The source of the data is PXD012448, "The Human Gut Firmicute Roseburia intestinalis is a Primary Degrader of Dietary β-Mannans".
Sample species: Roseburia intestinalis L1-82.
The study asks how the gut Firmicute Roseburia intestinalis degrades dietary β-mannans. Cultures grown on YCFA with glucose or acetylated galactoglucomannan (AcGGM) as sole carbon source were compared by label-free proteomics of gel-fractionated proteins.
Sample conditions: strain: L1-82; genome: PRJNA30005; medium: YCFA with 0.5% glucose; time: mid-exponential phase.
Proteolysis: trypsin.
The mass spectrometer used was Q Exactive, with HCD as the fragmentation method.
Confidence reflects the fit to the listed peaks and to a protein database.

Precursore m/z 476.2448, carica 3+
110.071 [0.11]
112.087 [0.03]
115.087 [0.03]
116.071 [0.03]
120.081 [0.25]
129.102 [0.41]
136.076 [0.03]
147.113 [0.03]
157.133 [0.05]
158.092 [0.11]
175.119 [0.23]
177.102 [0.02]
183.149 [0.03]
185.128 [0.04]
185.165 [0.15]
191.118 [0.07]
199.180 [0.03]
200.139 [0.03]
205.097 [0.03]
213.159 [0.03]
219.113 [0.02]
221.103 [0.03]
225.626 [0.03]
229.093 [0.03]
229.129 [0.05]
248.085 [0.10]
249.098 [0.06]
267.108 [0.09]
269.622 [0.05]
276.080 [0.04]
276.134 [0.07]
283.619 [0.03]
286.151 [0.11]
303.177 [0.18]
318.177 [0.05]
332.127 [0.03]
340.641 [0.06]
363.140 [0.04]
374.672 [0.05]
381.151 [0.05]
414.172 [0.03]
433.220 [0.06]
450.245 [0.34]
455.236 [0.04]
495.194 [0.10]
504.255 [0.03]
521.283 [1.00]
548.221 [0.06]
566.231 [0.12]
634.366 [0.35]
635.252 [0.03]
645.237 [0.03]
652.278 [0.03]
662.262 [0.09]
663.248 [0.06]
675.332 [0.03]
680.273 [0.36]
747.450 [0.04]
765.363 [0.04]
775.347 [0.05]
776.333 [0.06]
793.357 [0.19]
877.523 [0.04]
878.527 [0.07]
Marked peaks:
* 175.119 = y1
* 303.177 = y3
* 450.245 = y4
* 225.626 = y4 2+
* 521.283 = y5
* 634.366 = y6
* 747.450 = y7
* 267.108 = b2
* 381.151 = b3
* 495.194 = b4
* 566.231 = b5
* 283.619 = b5 2+
* 680.273 = b6
* 340.641 = b6 2+
* 793.357 = b7
* 158.092 = y1-NH3
* 229.129 = y2-NH3
* 286.151 = y3-NH3
* 433.220 = y4-NH3
* 504.255 = y5-NH3
* 249.098 = b2-H2O
* 363.140 = b3-H2O
* 548.221 = b5-H2O
* 662.262 = b6-H2O
* 663.248 = b6-NH3
* 332.127 = b6-NH3 2+
* 775.347 = b7-H2O
* 776.333 = b7-NH3
* 652.278 = a6
* 765.363 = a7
* 157.133 = IA-CO internal
* 177.102 = FG-CO internal
* 185.128 = IA internal
* 191.118 = AF-CO internal
* 205.097 = FG internal
* 219.113 = AF internal
* 229.093 = NN internal
* 276.134 = AFG internal
* 414.172 = NNAN internal
* 110.071 = H immonium
* 112.087 = R-NH3 immonium
* 120.081 = F immonium
Peptide call: EHNNANIIAFGAR
Confidence: 99%
Precursor error: +0.9 ppm; Explained intensity: 78%; Bond coverage: 10 of 12; Taxon: Roseburia intestinalis; Precursor neutral mass: 1425.713 Da